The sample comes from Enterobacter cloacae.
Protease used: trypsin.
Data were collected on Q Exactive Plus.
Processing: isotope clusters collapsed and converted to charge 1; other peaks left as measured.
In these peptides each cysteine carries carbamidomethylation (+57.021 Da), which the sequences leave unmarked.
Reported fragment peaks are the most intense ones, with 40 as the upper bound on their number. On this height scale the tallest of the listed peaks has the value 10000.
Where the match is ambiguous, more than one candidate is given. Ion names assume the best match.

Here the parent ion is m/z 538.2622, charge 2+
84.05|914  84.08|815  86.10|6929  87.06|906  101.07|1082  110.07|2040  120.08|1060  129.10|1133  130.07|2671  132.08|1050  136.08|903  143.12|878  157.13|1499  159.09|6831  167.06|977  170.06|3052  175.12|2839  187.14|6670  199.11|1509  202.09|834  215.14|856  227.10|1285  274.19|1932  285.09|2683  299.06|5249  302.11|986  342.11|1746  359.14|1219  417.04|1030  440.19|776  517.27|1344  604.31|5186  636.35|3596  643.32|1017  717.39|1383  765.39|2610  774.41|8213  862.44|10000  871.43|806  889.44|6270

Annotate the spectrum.
175.12 -> y1 +R; 274.19 -> y2 +V; 517.27 -> y4 +NE; 604.31 -> y5 +S; 717.39 -> y6 +L; 774.41 -> y7 +G; 889.44 -> y8 +D; 302.11 -> b2 +WD; 359.14 -> b3 +G; 871.43 -> y8-H2O; 84.05 -> imm(E-H2O); 86.10 -> imm(L/I); 87.06 -> imm(N); 159.09 -> imm(W)

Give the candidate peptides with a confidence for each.
WDGLSNEVR (prob. 0.99)